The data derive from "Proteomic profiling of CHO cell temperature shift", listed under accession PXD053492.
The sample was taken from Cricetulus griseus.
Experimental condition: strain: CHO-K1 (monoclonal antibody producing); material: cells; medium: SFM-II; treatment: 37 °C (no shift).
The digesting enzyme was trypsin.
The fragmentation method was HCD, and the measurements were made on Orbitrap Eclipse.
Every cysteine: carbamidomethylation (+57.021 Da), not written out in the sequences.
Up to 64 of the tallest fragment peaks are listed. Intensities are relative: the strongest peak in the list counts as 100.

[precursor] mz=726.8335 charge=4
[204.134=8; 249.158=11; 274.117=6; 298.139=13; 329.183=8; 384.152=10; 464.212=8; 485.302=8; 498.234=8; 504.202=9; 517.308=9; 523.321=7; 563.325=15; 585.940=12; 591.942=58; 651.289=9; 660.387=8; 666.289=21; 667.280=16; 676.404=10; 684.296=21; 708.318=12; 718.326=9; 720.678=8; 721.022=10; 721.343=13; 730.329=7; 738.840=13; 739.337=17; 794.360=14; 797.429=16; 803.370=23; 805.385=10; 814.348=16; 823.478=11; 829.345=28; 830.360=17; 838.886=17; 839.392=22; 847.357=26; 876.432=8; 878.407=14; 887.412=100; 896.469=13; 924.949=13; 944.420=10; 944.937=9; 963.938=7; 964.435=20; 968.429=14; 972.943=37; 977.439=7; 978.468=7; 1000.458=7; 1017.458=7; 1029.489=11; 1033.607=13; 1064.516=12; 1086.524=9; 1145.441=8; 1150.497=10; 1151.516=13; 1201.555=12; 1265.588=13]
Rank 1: QATYGYYLGNPAEFQDSSDHHTFKK (very strong)
Molecular formula: C131H182N34O42
Mass error: -3.5 ppm
Explained intensity: 65%
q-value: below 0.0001
Protein: Reticulocalbin-3 (I79_003169, G3GZA9)
Organism: Cricetulus griseus
Measured neutral mass: 2903.305 Da
Residues whose order the peaks leave open: Q1-Y4, G5-Y6, F14-Q15, S17-D19, T22-K25
Labelled peaks:
[204.134=8 none; 249.158=11 none; 274.117=6 none; 298.139=13 internal-PAE; 329.183=8 none; 384.152=10 internal-YGY; 464.212=8 b4; 485.302=8 none; 498.234=8 none; 504.202=9 b5-NH3; 517.308=9 none; 523.321=7 y4; 563.325=15 none; 585.940=12 none; 591.942=58 y15+++; 651.289=9 none; 660.387=8 y5; 666.289=21 b6-H2O; 667.280=16 b6-NH3; 676.404=10 none; 684.296=21 b6; 708.318=12 none; 718.326=9 none; 720.678=8 none; 721.022=10 none; 721.343=13 none; 730.329=7 y12-NH3++; 738.840=13 y12++; 739.337=17 y12++ isotope; 794.360=14 y13-H2O++; 797.429=16 y6; 803.370=23 y13++; 805.385=10 none; 814.348=16 none; 823.478=11 none; 829.345=28 b7-H2O; 830.360=17 y14-NH3++; 838.886=17 y14++; 839.392=22 y14++ isotope; 847.357=26 b7; 876.432=8 none; 878.407=14 y15-H2O++; 887.412=100 y15++; 896.469=13 none; 924.949=13 none; 944.420=10 y16++; 944.937=9 none; 963.938=7 y17-H2O++; 964.435=20 y17-NH3++; 968.429=14 none; 972.943=37 y17++; 977.439=7 none; 978.468=7 none; 1000.458=7 b9-NH3; 1017.458=7 b9; 1029.489=11 y18++; 1033.607=13 none; 1064.516=12 none; 1086.524=9 y9; 1145.441=8 none; 1150.497=10 none; 1151.516=13 none; 1201.555=12 y10; 1265.588=13 none]